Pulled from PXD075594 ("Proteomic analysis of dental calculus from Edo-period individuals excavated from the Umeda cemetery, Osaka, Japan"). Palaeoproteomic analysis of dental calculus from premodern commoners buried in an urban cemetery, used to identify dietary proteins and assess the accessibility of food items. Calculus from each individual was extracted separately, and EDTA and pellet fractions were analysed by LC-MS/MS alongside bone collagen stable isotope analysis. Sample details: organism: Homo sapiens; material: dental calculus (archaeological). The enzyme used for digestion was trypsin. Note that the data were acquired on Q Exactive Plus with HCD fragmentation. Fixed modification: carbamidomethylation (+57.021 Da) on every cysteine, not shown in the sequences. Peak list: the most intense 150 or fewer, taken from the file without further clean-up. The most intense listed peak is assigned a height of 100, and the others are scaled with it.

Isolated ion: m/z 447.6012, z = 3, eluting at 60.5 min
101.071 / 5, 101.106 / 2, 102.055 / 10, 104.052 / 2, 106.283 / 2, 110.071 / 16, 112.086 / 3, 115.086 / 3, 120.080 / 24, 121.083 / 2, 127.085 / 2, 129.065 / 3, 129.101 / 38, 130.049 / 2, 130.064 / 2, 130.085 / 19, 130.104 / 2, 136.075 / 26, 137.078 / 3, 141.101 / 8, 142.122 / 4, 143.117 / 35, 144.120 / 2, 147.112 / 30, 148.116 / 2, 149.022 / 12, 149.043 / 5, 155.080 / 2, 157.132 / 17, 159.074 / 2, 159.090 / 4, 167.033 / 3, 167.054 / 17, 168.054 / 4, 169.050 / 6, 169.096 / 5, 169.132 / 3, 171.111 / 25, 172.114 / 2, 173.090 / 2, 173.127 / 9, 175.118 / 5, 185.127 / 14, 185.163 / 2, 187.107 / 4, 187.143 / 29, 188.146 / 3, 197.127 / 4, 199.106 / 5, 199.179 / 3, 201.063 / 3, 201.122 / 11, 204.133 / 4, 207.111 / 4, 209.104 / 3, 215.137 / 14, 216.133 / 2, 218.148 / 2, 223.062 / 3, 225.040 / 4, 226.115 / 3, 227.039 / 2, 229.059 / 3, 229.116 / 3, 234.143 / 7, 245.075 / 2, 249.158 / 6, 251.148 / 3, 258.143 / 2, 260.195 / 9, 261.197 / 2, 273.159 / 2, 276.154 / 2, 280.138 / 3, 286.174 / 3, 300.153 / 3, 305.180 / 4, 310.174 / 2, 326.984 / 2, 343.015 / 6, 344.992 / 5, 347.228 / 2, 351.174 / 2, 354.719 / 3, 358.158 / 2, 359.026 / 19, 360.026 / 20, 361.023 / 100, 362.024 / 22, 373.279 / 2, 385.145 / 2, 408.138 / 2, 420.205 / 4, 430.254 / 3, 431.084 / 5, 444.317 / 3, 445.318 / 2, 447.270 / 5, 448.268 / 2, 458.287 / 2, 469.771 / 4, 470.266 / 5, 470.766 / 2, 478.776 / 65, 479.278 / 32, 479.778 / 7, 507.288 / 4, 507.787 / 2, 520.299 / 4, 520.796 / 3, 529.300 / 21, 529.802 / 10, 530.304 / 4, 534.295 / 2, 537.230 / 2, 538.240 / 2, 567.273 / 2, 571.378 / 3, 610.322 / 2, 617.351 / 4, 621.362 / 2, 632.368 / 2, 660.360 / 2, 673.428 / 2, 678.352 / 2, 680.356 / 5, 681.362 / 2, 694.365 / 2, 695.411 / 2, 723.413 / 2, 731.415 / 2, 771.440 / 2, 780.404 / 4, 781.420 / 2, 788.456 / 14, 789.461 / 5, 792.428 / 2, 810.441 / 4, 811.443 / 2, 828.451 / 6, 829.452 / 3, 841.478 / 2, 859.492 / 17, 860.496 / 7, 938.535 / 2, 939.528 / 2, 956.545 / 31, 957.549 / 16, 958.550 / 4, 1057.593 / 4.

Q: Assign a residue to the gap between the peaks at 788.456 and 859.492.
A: They sit 71.036 apart, and that matches alanine (A) (residue mass 71.037).

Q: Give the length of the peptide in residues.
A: A total of 13 residues.

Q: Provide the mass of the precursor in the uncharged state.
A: By the relation M = (m/z − 1.00728) × 3, M is 1339.782 Da.

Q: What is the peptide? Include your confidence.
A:
1. VALTPAGVRELSK (99%)

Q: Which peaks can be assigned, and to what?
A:
- 101.106: imm(K)
- 102.055: imm(E)
- 112.086: imm(R-NH3)
- 129.101: y1-H2O
- 130.085: y1-NH3
- 143.117: a2
- 144.120: a2 iso1
- 147.112: y1
- 148.116: y1 iso1
- 171.111: b2
- 172.114: b2 iso1
- 216.133: y2-H2O
- 226.115: int(PAG)
- 234.143: y2
- 286.174: int(ALT)
- 347.228: y3
- 430.254: y8++
- 469.771: y9-H2O++
- 470.266: y9-NH3++
- 470.766: y9-NH3++ iso1
- 478.776: y9++
- 479.278: y9++ iso1
- 479.778: y9++ iso2
- 520.299: y10-H2O++
- 520.796: y10-H2O++ iso1
- 529.300: y10++
- 529.802: y10++ iso1
- 530.304: y10++ iso2
- 610.322: int(PAGVRE)
- 621.362: y12++
- 632.368: y5
- 788.456: y7
- 789.461: y7 iso1
- 841.478: y8-H2O
- 859.492: y8
- 860.496: y8 iso1
- 938.535: y9-H2O
- 956.545: y9
- 957.549: y9 iso1
- 958.550: y9 iso2
- 1057.593: y10